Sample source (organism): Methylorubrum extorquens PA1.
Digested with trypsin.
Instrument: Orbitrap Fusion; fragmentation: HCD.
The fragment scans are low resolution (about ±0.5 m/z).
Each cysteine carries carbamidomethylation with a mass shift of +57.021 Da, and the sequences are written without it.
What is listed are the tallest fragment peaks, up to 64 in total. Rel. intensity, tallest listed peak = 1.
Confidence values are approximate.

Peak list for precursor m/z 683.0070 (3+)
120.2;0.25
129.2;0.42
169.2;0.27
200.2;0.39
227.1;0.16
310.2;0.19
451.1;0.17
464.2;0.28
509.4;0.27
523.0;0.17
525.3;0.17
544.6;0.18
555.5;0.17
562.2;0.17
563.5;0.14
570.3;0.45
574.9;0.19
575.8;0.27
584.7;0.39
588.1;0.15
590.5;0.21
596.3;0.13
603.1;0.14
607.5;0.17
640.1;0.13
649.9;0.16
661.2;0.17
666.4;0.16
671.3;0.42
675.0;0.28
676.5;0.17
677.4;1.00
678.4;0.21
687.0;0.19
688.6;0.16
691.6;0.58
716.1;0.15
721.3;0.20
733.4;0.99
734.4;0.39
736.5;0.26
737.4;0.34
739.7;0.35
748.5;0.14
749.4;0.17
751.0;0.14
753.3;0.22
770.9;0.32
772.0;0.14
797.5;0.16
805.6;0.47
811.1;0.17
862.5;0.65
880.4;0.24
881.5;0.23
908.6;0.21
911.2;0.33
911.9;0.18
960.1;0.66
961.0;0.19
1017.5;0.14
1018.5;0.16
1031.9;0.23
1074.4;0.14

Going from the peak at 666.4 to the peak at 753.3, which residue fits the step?
The spacing of 86.9 matches serine (S), whose residue mass is 87.0.

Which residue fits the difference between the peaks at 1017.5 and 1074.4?
The two peaks differ by 56.9; this matches glycine (G), residue mass 57.0.

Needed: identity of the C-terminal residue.
R, arginine.

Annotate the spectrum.
- 464.2: y4
- 676.5: y6
- 733.4: y7
- 880.4: y8
- 1017.5: y9
- 509.4: y9^2
- 1074.4: y10
- 691.6: y13^2
- 805.6: y15^2
- 911.2: y17^2
- 960.1: y18^2
- 666.4: b6
- 753.3: b7
- 584.7: b11^2
- 908.6: b17^2
- 736.5: b7-NH3
- 120.2: imm(F)
- 734.4: y7 isotope

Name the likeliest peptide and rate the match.
KPVLIDSGYGHFGPDTMGR [near certain]

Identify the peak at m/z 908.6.
The signal at m/z 908.6 is annotated b17^2: the first 17 residues (KPVLIDSGYGHFGPDTM), charge 2+.

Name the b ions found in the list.
b6, b7, b11 and b17.

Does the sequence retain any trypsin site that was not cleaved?
No missed cleavages.